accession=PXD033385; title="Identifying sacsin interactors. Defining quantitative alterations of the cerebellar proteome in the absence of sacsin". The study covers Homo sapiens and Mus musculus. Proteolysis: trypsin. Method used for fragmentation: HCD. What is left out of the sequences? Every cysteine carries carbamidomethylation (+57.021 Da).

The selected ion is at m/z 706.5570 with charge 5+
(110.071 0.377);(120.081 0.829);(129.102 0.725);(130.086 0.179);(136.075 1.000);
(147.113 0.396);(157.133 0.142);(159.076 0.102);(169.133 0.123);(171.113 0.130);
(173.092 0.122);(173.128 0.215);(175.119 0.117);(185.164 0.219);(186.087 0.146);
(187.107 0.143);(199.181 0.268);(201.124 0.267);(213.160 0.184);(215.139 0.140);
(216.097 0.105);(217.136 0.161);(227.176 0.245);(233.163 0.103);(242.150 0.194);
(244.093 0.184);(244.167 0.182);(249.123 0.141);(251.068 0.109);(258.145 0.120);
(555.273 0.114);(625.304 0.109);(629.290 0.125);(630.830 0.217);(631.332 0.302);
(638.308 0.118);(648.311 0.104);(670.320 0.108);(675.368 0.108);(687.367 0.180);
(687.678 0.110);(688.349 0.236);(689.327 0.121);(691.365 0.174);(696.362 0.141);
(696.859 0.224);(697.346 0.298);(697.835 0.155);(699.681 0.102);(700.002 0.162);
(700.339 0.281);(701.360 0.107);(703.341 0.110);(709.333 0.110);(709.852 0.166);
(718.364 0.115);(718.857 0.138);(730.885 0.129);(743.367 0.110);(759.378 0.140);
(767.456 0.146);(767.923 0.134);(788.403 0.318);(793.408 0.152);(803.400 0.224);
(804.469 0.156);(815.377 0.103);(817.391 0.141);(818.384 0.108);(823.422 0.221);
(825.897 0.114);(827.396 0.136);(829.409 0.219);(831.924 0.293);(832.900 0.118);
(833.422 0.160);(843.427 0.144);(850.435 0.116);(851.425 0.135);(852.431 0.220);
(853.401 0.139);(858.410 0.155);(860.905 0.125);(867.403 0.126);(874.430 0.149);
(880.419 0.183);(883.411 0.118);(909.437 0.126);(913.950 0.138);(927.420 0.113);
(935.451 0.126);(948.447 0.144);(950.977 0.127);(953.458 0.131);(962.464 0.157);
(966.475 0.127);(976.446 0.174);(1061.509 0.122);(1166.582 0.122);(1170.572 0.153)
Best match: QILELEERHSAEVAGYQDSIGQLESDLRNTK (90%)
Modified residues: none
Molecular formula: C149H242N44O55
Theoretical neutral mass: 3527.7492 Da
Share of listed intensity explained: 32%
Taxon: Mus musculus
Precursor neutral mass: 3527.749 Da
Order not fixed by the main ion series: Q1-I2, L3-E12, V13-A14, G21-T30
Peak assignments: 147.113 y1 | 630.830 y11^2 | 687.367 y12^2 | 730.885 y13^2 | 788.403 y14^2 | 852.431 y15^2 | 962.464 y17^2 | 242.150 b2 | 718.364 b12^2 | 831.924 b15^2 | 129.102 y1-H2O | 130.086 y1-NH3 | 173.092 y3-NH3^2 | 843.427 y15-H2O^2 | 953.458 y17-H2O^2 | 709.852 b12-NH3^2 | 759.378 b13-NH3^2 | 823.422 b15-NH3^2 | 258.145 int. SIG | 110.071 H immonium | 136.075 Y immonium | 631.332 y11^2 isotope